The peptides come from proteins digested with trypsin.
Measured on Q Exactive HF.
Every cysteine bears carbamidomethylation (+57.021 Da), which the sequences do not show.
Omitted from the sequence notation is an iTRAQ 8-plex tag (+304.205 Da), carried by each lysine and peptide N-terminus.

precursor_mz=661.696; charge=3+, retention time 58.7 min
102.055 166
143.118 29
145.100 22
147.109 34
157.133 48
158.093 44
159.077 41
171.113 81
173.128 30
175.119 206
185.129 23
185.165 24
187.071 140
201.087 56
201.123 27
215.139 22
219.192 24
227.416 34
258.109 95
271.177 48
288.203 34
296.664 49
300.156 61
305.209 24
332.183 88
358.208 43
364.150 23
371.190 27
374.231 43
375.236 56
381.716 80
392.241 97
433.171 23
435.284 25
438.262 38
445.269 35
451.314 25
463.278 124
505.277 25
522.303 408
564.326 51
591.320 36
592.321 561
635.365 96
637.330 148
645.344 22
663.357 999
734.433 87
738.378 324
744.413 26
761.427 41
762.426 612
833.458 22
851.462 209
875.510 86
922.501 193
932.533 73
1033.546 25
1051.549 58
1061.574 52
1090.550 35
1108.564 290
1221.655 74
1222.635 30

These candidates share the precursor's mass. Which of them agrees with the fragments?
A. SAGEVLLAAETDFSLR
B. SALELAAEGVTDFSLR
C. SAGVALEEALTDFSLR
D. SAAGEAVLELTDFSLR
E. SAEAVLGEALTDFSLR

Candidate E: SAEAVLGEALTDFSLR. Matching the b and y ions to the spectrum gives 8 for A, 8 for B, 13 for C, 9 for D and 19 for E.

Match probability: 99%
Identified fragments: 102.06 imm. E, 143.12 int AV-CO, 157.13 int AL-CO, 158.09 y1-NH3, 159.08 int GE-CO, 171.11 int AV, 173.13 int SL-CO, 175.12 y1, 185.13 int AL, 187.07 int GE, 201.09 int AE, 201.12 int SL, 215.14 int LT, 258.11 int GEA, 271.18 y2-NH3, 288.20 y2, 300.16 int EAV, 358.21 y3-NH3, 364.15 int TDF, 371.19 int AEAV, 375.24 y3, 392.24 b1, 435.28 a2, 445.27 b2-H2O, 463.28 b2, 505.28 y4-NH3, 522.30 y4, 564.33 a3, 592.32 b3, 635.37 a4, 637.33 y5, 645.34 b4-H2O, 663.36 b4, 734.43 a5, 738.38 y6, 744.41 b5-H2O, 762.43 b5, 833.46 y7-H2O, 851.46 y7, 875.51 b6, 922.50 y8, 932.53 b7, 1033.55 y9-H2O, 1051.55 y9, 1061.57 b8, 1090.55 y10-H2O, 1108.56 y10, 1221.66 y11